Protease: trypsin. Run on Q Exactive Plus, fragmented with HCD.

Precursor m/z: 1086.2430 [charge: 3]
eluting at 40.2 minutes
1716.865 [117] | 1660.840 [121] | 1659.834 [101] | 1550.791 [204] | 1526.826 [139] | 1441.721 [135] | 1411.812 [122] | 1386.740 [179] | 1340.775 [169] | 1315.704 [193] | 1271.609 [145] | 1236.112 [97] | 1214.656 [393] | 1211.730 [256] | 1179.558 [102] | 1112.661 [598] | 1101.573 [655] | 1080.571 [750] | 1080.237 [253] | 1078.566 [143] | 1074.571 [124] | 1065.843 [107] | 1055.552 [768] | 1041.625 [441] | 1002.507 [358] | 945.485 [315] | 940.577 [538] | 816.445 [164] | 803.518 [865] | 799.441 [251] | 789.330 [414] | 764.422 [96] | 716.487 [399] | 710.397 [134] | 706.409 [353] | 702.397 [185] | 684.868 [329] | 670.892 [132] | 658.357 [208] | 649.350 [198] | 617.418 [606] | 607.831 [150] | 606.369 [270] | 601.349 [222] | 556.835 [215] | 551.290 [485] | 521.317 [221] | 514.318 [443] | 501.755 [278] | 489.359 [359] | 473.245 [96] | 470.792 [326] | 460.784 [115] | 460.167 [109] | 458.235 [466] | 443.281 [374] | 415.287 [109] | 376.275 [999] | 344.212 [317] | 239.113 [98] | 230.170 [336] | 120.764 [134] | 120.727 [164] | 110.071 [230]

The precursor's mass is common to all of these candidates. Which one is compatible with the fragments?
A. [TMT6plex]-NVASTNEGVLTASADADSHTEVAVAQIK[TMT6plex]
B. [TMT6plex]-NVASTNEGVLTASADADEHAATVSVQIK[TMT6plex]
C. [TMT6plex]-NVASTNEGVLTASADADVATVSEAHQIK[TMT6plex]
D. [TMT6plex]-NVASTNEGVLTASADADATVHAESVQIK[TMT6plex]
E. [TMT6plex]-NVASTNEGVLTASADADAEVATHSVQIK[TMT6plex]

[TMT6plex]-NVASTNEGVLTASADADAEVATHSVQIK[TMT6plex] (E).

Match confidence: very strong, 99%
Peak annotations:
110.071: immonium H
230.170: tag ion
239.113: internal TH
344.212: b1
376.275: y1
415.287: a2
443.281: b2
470.792: y6^2
489.359: y2
514.318: b3
521.317: y7^2
556.835: y8^2
601.349: b4
606.369: y9^2
617.418: y3
670.892: y10^2
702.397: b5
706.409: y11^2
716.487: y4
799.441: y13^2
803.518: y5
816.445: b6
940.577: y6
945.485: b7
1002.507: b8
1041.625: y7
1078.566: y19^2
1080.237: prec-H2O^3
1080.571: prec-NH3^3
1101.573: b9
1112.661: y8
1211.730: y9
1214.656: b10
1315.704: b11
1340.775: y10
1386.740: b12
1411.812: y11
1526.826: y12
1659.834: b15
1660.840: b15 isotope